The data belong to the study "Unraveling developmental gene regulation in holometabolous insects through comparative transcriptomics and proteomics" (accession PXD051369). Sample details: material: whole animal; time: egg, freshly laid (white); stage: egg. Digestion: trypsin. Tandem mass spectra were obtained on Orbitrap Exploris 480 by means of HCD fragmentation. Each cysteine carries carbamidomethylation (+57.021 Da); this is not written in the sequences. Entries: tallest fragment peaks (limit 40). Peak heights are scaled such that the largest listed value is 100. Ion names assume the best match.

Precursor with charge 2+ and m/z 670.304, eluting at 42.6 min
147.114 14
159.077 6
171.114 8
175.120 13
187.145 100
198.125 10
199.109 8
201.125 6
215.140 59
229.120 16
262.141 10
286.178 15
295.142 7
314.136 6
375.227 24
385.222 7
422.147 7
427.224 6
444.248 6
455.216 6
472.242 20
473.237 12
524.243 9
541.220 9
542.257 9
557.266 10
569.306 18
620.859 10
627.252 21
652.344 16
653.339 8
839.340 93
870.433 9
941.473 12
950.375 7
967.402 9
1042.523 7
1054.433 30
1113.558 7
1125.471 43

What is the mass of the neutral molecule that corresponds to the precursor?
Using (m/z − 1.00728) × 2, the mass is 1338.593 Da.

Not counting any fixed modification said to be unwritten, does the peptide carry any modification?
The answer is no.

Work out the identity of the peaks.
187.145 = a2, 839.340 = y6, 215.140 = b2, 1125.471 = y9, 1054.433 = y8, 286.178 = b3, 175.120 = y1, 967.402 = y7, 950.375 = y7-NH3, 159.077 = int AS

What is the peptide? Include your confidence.
1) TLASQPDCYER [0.99]